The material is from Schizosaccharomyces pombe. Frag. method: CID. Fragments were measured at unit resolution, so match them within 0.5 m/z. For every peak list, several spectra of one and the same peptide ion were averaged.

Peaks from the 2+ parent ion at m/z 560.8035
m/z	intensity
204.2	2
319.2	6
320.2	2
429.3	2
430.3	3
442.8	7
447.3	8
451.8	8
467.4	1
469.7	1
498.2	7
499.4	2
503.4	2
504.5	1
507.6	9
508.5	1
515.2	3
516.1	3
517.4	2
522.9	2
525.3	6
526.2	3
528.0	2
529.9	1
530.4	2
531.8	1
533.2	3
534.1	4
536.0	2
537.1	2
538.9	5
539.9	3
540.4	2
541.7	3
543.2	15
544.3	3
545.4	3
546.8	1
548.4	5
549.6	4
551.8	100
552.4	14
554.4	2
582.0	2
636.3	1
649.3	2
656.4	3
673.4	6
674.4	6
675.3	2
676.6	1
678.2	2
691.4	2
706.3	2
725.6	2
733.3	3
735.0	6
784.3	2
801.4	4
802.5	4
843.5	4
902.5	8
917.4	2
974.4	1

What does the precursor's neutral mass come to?
From (m/z − 1.00728) × 2 we get 1119.592 Da.

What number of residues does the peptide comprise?
Residues: 10.

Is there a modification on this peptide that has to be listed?
No, none to report.

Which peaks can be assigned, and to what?
y2 (204.2); y3 (319.2); y4 (447.3); y6 (673.4); y7 (801.4); y8 (902.5); y8++ (451.8); y9++ (525.3); b6 (674.4); b7 (802.5); y4-H2O (429.3); y5-NH3 or b5-H2O (543.2); prec-H2O++ (551.8); b6 M+1 (675.3)

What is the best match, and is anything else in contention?
AFTQLIQDGK
Reliability: 0.99